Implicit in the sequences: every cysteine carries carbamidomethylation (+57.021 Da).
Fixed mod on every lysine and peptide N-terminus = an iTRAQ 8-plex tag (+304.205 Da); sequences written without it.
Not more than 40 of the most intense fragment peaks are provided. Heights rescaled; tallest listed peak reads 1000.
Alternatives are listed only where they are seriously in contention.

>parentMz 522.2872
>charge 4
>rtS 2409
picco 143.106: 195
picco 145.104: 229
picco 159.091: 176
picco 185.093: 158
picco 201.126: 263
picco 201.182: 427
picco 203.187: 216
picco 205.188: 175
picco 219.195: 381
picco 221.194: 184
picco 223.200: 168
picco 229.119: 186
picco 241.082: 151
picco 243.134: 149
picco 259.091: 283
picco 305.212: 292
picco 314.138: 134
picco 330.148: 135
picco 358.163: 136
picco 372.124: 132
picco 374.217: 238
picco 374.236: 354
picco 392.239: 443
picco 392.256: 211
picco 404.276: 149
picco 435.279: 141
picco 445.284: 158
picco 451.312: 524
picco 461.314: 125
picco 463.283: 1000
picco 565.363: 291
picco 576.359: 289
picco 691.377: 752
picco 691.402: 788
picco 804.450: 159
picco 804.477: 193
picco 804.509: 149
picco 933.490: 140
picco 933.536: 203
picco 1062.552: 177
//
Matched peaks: y1 +K 451.312; y2 +N 565.363; b1 +S 392.239; b2 +A 463.283; b3 +I 576.359; b4 +D 691.402; b5 +L 804.477; b6 +E 933.536; b7 +E 1062.552; a2 435.279; internal DLE 358.163; intact tag 305.212
Leading candidate: SAIDLEEMASGLNK, probability 0.99
Elemental formula: C75[13C]14H152N22[15N]2O30S | Precursor error: -1.9 ppm | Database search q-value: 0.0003 | Protein match: Signal recognition particle 54 kDa protein (SRP54, A0ABI7X0U8) | Protein positions: 80-93 | Order taken from the database: M8-L12

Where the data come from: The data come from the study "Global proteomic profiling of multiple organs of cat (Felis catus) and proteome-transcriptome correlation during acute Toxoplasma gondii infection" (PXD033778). The sample was sourced from Felis catus. Recorded for this sample: time: 7 days post-infection. Enzyme: trypsin. Mass spectrometer used: TripleTOF 5600.